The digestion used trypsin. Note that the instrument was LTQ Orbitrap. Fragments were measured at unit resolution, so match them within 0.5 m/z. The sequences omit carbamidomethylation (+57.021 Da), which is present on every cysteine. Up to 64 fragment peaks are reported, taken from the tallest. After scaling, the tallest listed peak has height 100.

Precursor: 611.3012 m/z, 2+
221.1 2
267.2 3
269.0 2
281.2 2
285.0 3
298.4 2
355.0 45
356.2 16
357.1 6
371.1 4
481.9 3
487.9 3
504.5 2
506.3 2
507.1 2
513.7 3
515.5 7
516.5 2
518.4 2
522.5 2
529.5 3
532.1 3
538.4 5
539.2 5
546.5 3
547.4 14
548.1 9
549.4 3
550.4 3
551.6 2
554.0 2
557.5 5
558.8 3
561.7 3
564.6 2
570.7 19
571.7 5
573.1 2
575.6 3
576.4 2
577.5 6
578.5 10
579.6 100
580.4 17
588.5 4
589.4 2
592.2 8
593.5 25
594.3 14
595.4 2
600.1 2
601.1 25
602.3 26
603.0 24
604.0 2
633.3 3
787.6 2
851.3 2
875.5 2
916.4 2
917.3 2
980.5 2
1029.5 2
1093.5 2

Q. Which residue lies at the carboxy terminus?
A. Residue: lysine (K).

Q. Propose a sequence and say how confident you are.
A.
#1 KLEM(ox)ATHM(ox)TK (0.99)

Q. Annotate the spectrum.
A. {"532.1": "y4", "633.3": "y5", "851.3": "y7", "980.5": "y8", "1093.5": "y9", "547.4": "y9²⁺", "518.4": "b4", "602.3": "prec-H2O²⁺"}

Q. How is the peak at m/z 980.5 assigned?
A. Ion y8 is the peak at m/z 980.5: the last 8 residues (EMATHMTK), charge 1+.